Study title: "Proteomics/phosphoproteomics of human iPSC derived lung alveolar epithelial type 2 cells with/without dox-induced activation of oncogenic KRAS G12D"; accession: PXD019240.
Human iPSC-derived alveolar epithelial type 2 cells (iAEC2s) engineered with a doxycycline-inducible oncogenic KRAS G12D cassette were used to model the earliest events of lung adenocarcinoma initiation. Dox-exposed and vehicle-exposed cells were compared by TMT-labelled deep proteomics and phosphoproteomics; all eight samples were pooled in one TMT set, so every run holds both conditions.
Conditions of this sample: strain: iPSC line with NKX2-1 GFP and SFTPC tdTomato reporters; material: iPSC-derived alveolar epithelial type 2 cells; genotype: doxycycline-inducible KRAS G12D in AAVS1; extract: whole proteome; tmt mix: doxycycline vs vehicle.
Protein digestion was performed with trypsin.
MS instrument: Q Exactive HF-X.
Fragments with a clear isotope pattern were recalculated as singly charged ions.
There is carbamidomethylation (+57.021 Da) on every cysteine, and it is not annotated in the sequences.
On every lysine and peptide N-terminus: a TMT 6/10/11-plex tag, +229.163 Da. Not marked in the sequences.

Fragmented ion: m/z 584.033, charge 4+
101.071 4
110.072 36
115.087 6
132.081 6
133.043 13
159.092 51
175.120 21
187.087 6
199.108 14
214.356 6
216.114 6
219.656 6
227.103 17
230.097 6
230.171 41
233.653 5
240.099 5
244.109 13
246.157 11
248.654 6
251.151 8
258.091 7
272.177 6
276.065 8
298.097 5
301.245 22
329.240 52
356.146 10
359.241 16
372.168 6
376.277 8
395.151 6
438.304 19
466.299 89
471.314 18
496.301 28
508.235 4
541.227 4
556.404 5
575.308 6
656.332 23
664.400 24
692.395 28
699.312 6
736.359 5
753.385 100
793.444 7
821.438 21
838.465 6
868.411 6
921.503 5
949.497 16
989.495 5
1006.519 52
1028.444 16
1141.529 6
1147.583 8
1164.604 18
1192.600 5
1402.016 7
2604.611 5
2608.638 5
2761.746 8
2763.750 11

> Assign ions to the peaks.
175.120 = y1 +R, 246.157 = y2 +A, 359.241 = y3 +L, 496.301 = y4 +H, 248.654 = y4^2, 656.332 = y5 +C, 753.385 = y6 +P, 868.411 = y7 +D, 1028.444 = y8 +C, 1141.529 = y9 +I, 329.240 = b1 +V, 466.299 = b2 +H, 233.653 = b2^2, 692.395 = b4 +PE, 821.438 = b5 +E, 949.497 = b6 +Q, 1006.519 = b7 +G, 1192.600 = b8 +W, 736.359 = y6-NH3, 989.495 = b7-NH3, 301.245 = a1, 438.304 = a2, 664.400 = a4, 793.444 = a5, 921.503 = a6, 1164.604 = a8, 199.108 = int(PE-CO), 216.114 = int(GW-CO), 227.103 = int(PE), 230.097 = int(PC-CO), 244.109 = int(GW), 251.151 = int(HL), 258.091 = int(PC), 276.065 = int(CD), 298.097 = int(CH), 356.146 = int(PEE), 372.168 = int(QGW), 395.151 = int(PCH), 508.235 = int(PCHL), 541.227 = int(PEEQG), 101.071 = Imm-Q, 110.072 = Imm-H, 133.043 = Imm-C(cam), 159.092 = Imm-W, 230.171 = tag ion

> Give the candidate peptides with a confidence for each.
VHPEEQGWICDPCHLAR
Certainty: 0.99

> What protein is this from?
Melanophilin (MLPH, Q9BV36), residues 95 to 111.

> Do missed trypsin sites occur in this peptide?
None were missed.

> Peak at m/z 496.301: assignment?
That peak, m/z 496.301, is y4: the last 4 residues (HLAR), charge 1+.